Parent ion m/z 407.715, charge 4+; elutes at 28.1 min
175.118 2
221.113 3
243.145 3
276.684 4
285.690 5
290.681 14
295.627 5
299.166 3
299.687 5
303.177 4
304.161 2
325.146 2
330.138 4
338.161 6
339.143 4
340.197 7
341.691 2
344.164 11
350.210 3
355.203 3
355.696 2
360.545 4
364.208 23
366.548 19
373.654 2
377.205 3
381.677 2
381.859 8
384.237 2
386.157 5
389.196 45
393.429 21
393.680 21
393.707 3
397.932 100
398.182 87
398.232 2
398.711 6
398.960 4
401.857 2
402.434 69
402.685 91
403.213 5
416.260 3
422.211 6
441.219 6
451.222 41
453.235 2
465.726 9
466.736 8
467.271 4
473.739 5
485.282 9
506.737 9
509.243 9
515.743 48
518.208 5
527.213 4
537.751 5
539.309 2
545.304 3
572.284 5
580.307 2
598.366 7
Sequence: NRLTLEDDKPAAER
Posterior probability: 99%
Modifications: none
Molecular formula: C67H114N22O25
Calculated monoisotopic mass: 1626.8325 Da
Intensity explained: 26%
Cleavages seen: 8 of 13
Organism: Mus musculus
Neutral mass: 1626.831 Da
Matched peaks:
175.118 y1
304.161 y2
393.707 y7^2
451.222 y8^2
515.743 y9^2
344.164 y9^3
572.284 y10^2
381.859 y10^3
453.235 y12^3
384.237 b3
485.282 b4
243.145 b4^2
598.366 b5
299.687 b5^2
364.208 b6^2
506.737 y9-H2O^2
467.271 b4-H2O
290.681 b5-H2O^2
355.203 b6-H2O^2
355.696 b6-NH3^2
403.213 p-H2O^4

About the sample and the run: Sampled organism(s): Mus musculus. Experimental condition: strain: mouse embryonic stem cells; material: nuclear extract; treatment: DSSO cross-linking; extract: anti-ARID1A immunoprecipitation, high-pH reversed-phase fractionated. The proteins had been digested by trypsin. Mass spectrometer Orbitrap Fusion Lumos, fragmentation CID.